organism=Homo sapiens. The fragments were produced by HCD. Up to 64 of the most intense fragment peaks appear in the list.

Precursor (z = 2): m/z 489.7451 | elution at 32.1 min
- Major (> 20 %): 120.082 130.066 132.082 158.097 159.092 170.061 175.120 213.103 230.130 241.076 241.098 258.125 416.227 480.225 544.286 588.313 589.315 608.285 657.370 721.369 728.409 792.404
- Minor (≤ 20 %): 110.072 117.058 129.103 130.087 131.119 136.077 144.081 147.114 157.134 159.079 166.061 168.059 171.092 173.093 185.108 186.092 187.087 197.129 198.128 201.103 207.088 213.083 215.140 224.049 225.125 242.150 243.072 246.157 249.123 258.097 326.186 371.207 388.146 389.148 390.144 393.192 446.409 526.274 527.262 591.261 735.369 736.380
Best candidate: WAIQSM(+15.99)AR 99%
Modified residues: oxidation on M6
Error: +0.4 ppm
Backbone bonds with an ion: 7 of 7
Protein match: Autoimmune regulator (AIRE, O43918)
Residues the ladder does not order: none
Ion assignments: 175.120 y1, 246.157 y2, 393.192 y3, 480.225 y4, 608.285 y5, 721.369 y6, 792.404 y7, 258.125 b2, 371.207 b3, 416.227 y4-CH4SO, 544.286 y5-CH4SO, 591.261 y5-NH3, 657.370 y6-CH4SO, 728.409 y7-CH4SO, 230.130 a2, 159.092 imm W